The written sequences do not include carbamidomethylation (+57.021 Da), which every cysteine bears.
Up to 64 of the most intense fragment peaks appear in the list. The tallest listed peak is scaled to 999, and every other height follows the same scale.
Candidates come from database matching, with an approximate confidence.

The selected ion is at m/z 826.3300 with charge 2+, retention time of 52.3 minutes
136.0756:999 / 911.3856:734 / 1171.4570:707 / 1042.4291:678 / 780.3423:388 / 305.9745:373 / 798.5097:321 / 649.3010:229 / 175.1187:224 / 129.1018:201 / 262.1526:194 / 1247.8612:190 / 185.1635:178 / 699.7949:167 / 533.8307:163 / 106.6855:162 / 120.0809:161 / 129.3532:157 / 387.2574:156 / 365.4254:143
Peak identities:
ion	m/z
y1	175.1187
y2	262.1526
y5	649.3010
y6	780.3423
y7	911.3856
y8	1042.4291
y9	1171.4570
Y immonium	136.0756
Top hit: ETSYEMMMQCVSR
Est. probability: 99%
Modifications: only the fixed ones; Elemental formula: C65H106N18O24S4; Calculated mass: 1650.6510 Da; Mass error: -3.4 ppm; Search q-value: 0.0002; From protein: Mitochondrial carrier homolog 1 (MTCH1, Q9NZJ7); Species: Homo sapiens; Residues whose order the peaks leave open: E1-Y4, Q9-V11

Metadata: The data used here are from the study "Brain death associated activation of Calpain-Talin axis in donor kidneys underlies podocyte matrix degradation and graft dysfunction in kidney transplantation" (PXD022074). Species: Homo sapiens. Sample conditions: run type: fraction series; material: kidney cortex biopsy, pooled; fraction: gel slice 16. The proteins were cleaved with trypsin. What were the spectra measured on? Q Exactive HF.